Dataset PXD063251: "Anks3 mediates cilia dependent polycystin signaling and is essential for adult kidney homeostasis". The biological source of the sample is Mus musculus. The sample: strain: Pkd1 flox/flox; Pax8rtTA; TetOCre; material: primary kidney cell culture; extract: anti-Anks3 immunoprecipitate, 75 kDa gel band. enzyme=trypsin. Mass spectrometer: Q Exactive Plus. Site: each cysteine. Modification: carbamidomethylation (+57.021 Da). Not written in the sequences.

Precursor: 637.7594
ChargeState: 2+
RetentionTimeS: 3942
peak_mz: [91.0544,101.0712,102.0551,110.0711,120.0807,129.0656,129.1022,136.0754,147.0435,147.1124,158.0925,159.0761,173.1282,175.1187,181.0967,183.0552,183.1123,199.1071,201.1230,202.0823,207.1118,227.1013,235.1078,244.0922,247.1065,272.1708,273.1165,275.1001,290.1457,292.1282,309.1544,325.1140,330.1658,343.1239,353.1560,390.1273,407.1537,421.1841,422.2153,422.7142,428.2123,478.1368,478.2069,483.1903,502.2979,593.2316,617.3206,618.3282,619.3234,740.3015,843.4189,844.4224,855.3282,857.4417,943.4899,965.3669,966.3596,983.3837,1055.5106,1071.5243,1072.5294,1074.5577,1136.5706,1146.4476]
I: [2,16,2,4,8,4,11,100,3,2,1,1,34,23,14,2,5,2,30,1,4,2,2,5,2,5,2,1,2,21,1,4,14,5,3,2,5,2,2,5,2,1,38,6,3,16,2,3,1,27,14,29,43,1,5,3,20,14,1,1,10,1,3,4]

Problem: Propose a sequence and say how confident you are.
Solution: GAYQDFN(+0.98)GMDR
Estimated probability: 99%

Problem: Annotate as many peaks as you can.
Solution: y1 = 175.12, y2 = 290.15, y3 = 421.18, y4 = 478.21, y5 = 593.23, y6 = 740.30, y7 = 855.33, y8 = 983.38, y9 = 1146.45, b2 = 129.07, b3 = 292.13, y1-NH3 = 158.09, y2-NH3 = 273.12, y8-H2O = 965.37, y8-NH3 = 966.36, y8-H2O^2 = 483.19, a2 = 101.07, int AY-CO = 207.11, int AY = 235.11, int QD = 244.09, int YQD = 407.15, imm F = 120.08, imm Y = 136.08

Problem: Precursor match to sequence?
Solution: Against the calculated m/z of 637.7590, the error is +0.7 ppm.

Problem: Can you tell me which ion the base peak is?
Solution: The identity of the m/z 136.0754 peak is imm Y: the immonium ion of tyrosine.

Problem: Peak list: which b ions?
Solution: b2 and b3.